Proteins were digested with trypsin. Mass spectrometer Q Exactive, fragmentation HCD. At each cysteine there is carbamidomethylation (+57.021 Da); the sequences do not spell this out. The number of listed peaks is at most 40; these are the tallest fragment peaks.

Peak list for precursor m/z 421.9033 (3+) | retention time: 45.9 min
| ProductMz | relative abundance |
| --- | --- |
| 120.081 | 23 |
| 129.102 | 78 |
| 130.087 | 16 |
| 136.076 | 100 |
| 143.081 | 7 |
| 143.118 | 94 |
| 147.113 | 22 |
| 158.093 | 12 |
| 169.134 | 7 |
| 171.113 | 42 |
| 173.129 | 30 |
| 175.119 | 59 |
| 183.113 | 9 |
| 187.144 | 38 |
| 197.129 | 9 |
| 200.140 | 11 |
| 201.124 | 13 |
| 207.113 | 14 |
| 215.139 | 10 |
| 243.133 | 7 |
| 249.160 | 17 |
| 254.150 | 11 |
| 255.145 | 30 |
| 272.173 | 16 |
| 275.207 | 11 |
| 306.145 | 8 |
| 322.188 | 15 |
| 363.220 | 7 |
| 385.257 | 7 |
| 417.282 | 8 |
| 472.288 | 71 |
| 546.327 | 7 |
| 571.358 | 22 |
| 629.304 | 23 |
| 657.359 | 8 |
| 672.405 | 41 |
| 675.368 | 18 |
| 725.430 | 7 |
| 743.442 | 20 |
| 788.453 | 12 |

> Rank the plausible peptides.
AVAAYIEEAAKK [firm, 99%]

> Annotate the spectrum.
y1-H2O 129.102; y1-NH3 130.087; immonium Y 136.076; a2 143.118; y1 147.113; b2 171.113; y2 275.207; int(AAY) 306.145; y4 417.282; y5 546.327; y6-H2O 657.359; y6 675.368; y7 788.453